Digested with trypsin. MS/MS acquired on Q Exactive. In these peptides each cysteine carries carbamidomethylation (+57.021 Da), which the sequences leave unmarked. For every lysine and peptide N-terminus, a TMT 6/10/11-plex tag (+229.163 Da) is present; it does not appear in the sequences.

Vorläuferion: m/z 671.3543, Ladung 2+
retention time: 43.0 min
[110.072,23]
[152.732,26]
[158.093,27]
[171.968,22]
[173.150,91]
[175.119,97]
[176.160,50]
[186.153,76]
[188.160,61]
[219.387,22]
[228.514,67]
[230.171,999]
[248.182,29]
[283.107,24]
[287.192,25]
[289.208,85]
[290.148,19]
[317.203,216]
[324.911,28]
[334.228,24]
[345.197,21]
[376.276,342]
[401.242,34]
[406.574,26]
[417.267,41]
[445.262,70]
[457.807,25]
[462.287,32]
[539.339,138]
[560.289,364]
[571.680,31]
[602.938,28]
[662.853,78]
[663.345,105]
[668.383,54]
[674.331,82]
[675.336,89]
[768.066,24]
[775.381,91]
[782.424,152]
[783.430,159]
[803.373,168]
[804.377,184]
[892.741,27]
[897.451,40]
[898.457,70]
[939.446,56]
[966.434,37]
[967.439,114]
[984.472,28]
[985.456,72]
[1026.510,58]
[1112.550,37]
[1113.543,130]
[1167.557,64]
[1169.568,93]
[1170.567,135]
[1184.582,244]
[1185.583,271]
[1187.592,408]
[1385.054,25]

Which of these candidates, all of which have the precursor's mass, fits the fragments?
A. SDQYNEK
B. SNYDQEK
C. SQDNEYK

C, i.e. SQDNEYK.

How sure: 99%
Identified fragments: cleaved tag (230.171), a1 (289.208), b1 (317.203), y1 (376.276), a2 (417.267), b2 (445.262), y2 (539.339), b3 (560.289), y3 (668.383), b4 (674.331), a5 (775.381), y4 (782.424), b5 (803.373), y5 (897.451), b6 (966.434)